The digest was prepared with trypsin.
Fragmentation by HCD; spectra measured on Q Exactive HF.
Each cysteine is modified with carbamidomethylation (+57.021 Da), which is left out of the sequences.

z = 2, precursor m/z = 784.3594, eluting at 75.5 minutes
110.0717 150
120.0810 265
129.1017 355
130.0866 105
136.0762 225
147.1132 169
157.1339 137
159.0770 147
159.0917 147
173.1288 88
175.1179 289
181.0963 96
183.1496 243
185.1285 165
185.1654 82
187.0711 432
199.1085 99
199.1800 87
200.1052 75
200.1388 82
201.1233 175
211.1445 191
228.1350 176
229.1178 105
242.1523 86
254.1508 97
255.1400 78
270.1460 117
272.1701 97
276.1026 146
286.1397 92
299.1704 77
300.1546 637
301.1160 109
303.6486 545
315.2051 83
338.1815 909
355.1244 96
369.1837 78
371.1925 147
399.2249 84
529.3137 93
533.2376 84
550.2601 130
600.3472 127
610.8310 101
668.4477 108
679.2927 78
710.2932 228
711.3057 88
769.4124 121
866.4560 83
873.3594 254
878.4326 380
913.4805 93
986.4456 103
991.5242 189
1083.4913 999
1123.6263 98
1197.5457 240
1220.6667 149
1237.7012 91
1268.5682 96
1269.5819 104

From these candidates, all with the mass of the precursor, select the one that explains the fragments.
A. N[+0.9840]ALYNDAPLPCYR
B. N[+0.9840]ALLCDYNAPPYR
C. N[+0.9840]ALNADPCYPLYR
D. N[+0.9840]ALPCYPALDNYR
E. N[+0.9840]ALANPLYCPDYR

Best fit: E

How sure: confident
Explained peaks: y8+ at 1083.4913, y2+ at 338.1815, b3+ at 300.1546, b2+ at 187.0711, y1+ at 175.1179, y6+ at 873.3594, internal PL-CO at 183.1496, y9+ at 1197.5457, y5+ at 710.2932, immonium Y at 136.0762, internal PL at 211.1445, internal AL at 185.1285, b4+ at 371.1925, a2+ at 159.0770, internal AL-CO at 157.1339, y4+ at 550.2601, y10+ iso1 at 1269.5819, y7+ at 986.4456, y10+ at 1268.5682, y4-NH3+ at 533.2376, internal LAN at 299.1704